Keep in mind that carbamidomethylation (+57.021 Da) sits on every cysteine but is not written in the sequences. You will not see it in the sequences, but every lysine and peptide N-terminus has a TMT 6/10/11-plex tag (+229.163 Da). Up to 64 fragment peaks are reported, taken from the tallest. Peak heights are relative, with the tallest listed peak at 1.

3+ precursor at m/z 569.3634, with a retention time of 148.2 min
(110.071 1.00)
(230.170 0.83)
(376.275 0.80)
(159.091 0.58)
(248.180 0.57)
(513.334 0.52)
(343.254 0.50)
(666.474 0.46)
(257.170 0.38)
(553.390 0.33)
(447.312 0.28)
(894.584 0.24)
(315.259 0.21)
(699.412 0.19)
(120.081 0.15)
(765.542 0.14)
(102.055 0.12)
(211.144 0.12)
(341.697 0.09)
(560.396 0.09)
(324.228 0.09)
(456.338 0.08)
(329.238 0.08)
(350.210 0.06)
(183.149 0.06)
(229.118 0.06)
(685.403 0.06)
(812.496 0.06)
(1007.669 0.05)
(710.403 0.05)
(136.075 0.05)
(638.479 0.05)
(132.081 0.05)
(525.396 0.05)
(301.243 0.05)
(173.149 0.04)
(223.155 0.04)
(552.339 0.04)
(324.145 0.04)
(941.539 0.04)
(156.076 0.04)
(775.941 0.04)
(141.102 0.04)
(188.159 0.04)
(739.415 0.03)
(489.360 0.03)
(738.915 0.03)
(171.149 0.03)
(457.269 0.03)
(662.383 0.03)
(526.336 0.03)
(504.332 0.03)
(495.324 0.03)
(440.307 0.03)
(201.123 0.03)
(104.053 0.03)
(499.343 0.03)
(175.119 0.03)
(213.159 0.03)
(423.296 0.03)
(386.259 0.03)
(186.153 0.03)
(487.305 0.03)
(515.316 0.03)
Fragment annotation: y(1) = 376.275, y(2) = 513.334, y(2) 2+ = 257.170, y(3) = 699.412, y(3) 2+ = 350.210, y(4) = 812.496, y(5) = 941.539, b(1) = 343.254, b(2) = 440.307, b(3) = 553.390, b(4) = 666.474, b(5) = 765.542, b(6) = 894.584, b(7) = 1007.669, y(2)-H2O = 495.324, y(3)-NH3 2+ = 341.697, a(1) = 315.259, a(3) = 525.396, a(4) = 638.479, PL-CO internal = 183.149, VE-CO internal = 201.123, PL internal = 211.144, LV internal = 213.159, VE internal = 229.118, WH internal = 324.145, PLL internal = 324.228, PLLV internal = 423.296, PLLVE internal = 552.339, imm E = 102.055, imm H = 110.071, imm W = 159.091, intact tag = 230.170
Peptide call: IPLLVELWHK
Probability correct: 99%
Chemical formula: C78[13C]8H138N16[15N]2O17
Mass error: -0.7 ppm
Protein: Centrosomal protein of 120 kDa (Cep120, Q7TSG1)
Residues: 531-540
Protein's organism: Mus musculus
Observed mass: 1705.068 Da

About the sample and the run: The sample under study is from Mus musculus. Conditions of this sample: material: primary lung fibroblasts; tmt channels: control, hypoosmotic, hyperosmotic, low temperature, high temperature (duplicates) mixed in one run. Proteolytic enzyme: trypsin. MS/MS on Q Exactive, fragmentation by HCD.